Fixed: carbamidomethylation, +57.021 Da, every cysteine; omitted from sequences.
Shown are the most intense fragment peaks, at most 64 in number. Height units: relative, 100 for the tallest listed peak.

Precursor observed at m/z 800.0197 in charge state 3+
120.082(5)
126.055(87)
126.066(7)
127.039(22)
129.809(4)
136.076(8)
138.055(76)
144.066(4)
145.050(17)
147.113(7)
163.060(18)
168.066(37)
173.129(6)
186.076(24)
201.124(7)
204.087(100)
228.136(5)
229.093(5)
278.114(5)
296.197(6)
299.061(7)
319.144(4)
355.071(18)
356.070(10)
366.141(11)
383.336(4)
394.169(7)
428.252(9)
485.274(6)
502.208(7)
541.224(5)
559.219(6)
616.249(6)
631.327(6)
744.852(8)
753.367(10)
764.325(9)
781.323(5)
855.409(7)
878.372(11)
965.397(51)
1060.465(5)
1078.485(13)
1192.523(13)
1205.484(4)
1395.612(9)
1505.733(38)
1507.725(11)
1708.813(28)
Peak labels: 138.055 -> HexNAc fragment oxonium, 144.066 -> HexNAc fragment oxonium, 147.113 -> y1, 168.066 -> HexNAc-2H2O oxonium, 173.129 -> a2, 186.076 -> HexNAc-H2O oxonium, 201.124 -> b2, 204.087 -> HexNAc oxonium, 228.136 -> internal IN, 296.197 -> b3-H2O, 366.141 -> HexHexNAc oxonium, 428.252 -> b4, 753.367 -> Y0 2+, 764.325 -> y6, 878.372 -> y7, 965.397 -> y8, 1060.465 -> y9-H2O, 1078.485 -> y9, 1192.523 -> y10, 1505.733 -> Y0, 1708.813 -> Y1
Call: LSIN(+892.32)ISNDQNMEK
Estimated probability: 90%
Modified residues: an N-glycan of composition HexNAc2Hex3 on N4
Formula: C95H160N20O49S
Precursor error: +0.4 ppm
Explained intensity: 60%
Cleavages seen: 7 of 12
Protein match: Enteropeptidase (TMPRSS15, P98073)
Protein's organism: Homo sapiens

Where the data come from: The sample derives from Homo sapiens. Proteins were cut into peptides with trypsin. Fragmentation by HCD; spectra measured on Orbitrap Exploris 480.